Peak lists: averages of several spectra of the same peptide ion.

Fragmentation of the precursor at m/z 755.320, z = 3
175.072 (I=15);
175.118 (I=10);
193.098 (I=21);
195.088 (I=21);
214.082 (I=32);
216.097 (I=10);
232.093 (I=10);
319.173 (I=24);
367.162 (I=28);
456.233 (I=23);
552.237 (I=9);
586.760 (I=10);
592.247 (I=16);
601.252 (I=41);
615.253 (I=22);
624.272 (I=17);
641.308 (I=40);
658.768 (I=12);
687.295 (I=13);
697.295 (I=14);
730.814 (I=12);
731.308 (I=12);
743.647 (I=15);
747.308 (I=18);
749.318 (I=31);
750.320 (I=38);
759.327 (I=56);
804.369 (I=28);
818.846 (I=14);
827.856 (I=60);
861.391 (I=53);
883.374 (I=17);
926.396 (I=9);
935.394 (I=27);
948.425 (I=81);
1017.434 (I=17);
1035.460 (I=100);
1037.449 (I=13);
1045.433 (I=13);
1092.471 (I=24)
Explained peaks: {"175.118": "y1 +R", "319.173": "y3 +GS", "456.233": "y4 +H", "641.308": "y6 +GQ", "804.369": "y7 +Y", "861.391": "y8 +G", "948.425": "y9 +S", "1035.460": "y10 +S", "586.760": "y11^2 +H", "687.295": "y14^2 +GSG", "759.327": "y16^2 +GS", "827.856": "y17^2 +H", "935.394": "y19^2 +SQ", "697.295": "y21^3 +GY", "175.072": "b2 +SS", "232.093": "b3 +G", "747.308": "b7", "615.253": "b13^2", "658.768": "b14^2 +S", "1045.433": "b22^2", "624.272": "y6-NH3", "750.320": "y16-H2O^2", "818.846": "y17-H2O^2", "883.374": "y18-NH3^2", "926.396": "y19-H2O^2", "214.082": "b3-H2O", "592.247": "b6-H2O", "749.318": "prec-H2O^3", "195.088": "int HG", "216.097": "int SQ"}
Candidate: SSGYSQHGSGSGHSSGYGQHGSR - 0.99
PTMs: none | Formula: C90H130N34O36 | Calculated mass: 2262.9387 Da | Matched intensity: 81% | From protein: Hornerin (HRNR, Q86YZ3) | Location: 241-263 | Order taken from the database: S5-Q6, G8-S9, G10-G12, G18-Q19, G21-S22

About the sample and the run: The biological material was derived from Homo sapiens. The spectra were recorded with HCD fragmentation.